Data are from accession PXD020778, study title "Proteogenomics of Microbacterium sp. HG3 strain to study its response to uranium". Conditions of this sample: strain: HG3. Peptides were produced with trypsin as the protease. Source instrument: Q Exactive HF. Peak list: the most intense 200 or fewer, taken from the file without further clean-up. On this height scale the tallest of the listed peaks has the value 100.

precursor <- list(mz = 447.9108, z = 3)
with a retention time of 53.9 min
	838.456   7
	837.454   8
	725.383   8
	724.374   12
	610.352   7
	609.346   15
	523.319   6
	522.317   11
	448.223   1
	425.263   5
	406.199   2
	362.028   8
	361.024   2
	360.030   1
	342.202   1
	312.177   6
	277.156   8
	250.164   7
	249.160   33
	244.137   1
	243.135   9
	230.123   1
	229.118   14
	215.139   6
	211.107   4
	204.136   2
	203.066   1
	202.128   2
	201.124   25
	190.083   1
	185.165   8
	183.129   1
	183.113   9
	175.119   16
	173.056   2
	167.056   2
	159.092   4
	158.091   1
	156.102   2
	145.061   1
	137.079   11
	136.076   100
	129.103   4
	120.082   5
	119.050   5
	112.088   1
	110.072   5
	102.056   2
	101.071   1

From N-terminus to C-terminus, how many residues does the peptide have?
11 amino acid residues.

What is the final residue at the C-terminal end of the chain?
Arginine, symbol R.

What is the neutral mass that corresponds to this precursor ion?
1340.711 Da, the result of (m/z minus 1.00728) times 3.

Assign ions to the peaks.
136.076 = Imm-Y | 249.160 = a2 | 201.124 = int. EV-CO | 175.119 = y1 | 609.346 = y5 | 229.118 = int. EV | 724.374 = y6 | 522.317 = y4 | 137.079 = Imm-Y M+1 | 243.135 = int. LE | 837.454 = y7 | 277.156 = b2 | 725.383 = y6 M+1 | 838.456 = y7 M+1 | 250.164 = a2 M+1 | 610.352 = y5 M+1 | 312.177 = y2 | 523.319 = y4 M+1 | 215.139 = int. LE-CO | 425.263 = y3 | 110.072 = Imm-H | 211.107 = int. EV-H2O | 102.056 = Imm-E | 202.128 = int. EV-CO M+1 | 406.199 = b3 | 244.137 = int. LE M+1 | 203.066 = int. DS | 158.091 = y1-NH3 | 112.088 = Imm-R-NH3 | 230.123 = int. EV M+1 | 342.202 = int. LEV

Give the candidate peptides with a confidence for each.
YLEVLDSPLHR
Conf.: 0.99